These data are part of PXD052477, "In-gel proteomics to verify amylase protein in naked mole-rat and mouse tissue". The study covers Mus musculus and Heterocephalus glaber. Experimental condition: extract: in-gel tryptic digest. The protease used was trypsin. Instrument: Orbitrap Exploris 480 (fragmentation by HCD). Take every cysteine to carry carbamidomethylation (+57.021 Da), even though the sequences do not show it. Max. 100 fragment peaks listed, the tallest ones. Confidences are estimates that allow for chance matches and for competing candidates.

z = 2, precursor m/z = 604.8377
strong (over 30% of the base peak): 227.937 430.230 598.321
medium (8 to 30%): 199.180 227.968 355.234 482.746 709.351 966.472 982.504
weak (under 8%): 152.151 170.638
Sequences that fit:
1) ILQQQPAPGEK - 90%
Calculated mass: 1207.6561 Da; Matched intensity: 60%; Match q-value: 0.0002; Neutral mass: 1207.661 Da; Order not shown by the fragments: P6-A7, P8-K11
Assigned peaks:
y6: 598.32
y4: 430.23
a2: 199.18
y7-NH3: 709.35
y9: 982.50
y9-H2O(2+): 482.75
b3: 355.23